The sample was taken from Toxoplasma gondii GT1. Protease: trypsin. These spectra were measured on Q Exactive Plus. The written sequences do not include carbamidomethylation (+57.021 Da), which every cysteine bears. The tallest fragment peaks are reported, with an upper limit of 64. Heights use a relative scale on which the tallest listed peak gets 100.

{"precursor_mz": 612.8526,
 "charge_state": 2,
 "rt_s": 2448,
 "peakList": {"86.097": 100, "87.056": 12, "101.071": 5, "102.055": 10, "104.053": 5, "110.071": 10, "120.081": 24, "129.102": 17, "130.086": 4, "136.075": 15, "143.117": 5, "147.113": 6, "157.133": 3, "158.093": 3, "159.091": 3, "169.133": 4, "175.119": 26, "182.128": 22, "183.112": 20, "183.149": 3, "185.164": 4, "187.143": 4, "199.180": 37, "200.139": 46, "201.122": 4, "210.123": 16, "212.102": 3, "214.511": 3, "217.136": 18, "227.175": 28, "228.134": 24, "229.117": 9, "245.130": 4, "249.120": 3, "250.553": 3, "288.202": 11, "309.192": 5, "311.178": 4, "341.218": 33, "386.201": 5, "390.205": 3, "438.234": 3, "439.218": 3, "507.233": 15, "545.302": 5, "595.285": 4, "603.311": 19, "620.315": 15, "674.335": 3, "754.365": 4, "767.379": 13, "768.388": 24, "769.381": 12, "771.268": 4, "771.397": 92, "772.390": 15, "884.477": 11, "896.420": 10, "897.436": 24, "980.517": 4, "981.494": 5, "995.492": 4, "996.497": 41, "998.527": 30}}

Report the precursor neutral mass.
Applying (m/z − 1.00728) × 2 yields 1223.691 Da.

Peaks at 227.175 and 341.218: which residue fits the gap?
The distance between the peaks is 114.043, which fits the residue mass of asparagine (N), 114.043.

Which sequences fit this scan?
1) LLNLPEQELR: 0.99

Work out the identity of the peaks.
mz,ion
86.097,L/I immonium
771.397,y6
199.180,a2
341.218,b3
998.527,y8
227.175,b2
175.119,y1
87.056,N immonium
884.477,y7
288.202,y2
102.055,E immonium
386.201,y6++
101.071,Q immonium
981.494,y8-NH3
545.302,y4
980.517,y8-H2O
754.365,y6-NH3
674.335,y5
158.093,y1-NH3
Likely also present: QVVEFISNMR, 2+, precursor 611.82. Ions: b2 228.134, y4 507.233, b5 603.311, y5 620.315, y8 995.492